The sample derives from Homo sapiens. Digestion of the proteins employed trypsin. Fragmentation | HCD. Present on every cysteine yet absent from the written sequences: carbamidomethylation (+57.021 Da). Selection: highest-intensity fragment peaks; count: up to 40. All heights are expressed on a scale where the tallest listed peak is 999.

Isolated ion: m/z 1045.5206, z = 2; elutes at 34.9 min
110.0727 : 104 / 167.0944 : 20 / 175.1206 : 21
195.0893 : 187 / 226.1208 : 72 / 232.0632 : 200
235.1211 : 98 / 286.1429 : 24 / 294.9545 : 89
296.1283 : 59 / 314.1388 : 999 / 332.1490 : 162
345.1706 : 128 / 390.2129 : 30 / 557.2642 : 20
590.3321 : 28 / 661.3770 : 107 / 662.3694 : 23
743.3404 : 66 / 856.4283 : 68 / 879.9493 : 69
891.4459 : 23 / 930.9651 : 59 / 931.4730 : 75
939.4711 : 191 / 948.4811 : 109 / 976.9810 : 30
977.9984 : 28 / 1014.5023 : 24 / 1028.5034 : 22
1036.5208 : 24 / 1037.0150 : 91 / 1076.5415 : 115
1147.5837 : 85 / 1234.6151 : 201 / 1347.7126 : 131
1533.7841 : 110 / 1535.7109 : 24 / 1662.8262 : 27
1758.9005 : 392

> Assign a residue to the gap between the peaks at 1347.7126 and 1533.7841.
The observed gap, 186.0715, agrees with the residue mass of tryptophan (W), 186.0793.

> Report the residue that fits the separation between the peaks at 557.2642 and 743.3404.
For a gap of 186.0762, the match is tryptophan (W), with residue mass 186.0793.

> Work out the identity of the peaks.
175.1206 is y1; 390.2129 is y3; 590.3321 is y5; 661.3770 is y6; 1076.5415 is y10; 1147.5837 is y11; 1234.6151 is y12; 1347.7126 is y13; 1533.7841 is y14; 1758.9005 is y16; 879.9493 is y16(2+); 948.4811 is y17(2+); 976.9810 is y18(2+); 195.0893 is b2; 332.1490 is b3; 557.2642 is b5; 743.3404 is b6; 856.4283 is b7; 1014.5023 is b9; 939.4711 is y17-H2O(2+); 314.1388 is b3-H2O; 167.0944 is a2; 1036.5208 is prec-H2O(2+); 1037.0150 is prec-NH3(2+); 226.1208 is int. PQ; 235.1211 is int. HP; 110.0727 is immonium H

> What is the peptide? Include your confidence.
HGHPQWLSAGQTEASLSQR 0.99

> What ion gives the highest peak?
Peak at m/z 314.1388, assigned b3-H2O: the first 3 residues (HGH), charge 1+ after loss of water.

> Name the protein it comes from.
Autophagy-related protein 9B (ATG9B, Q674R7), residues 680 to 698.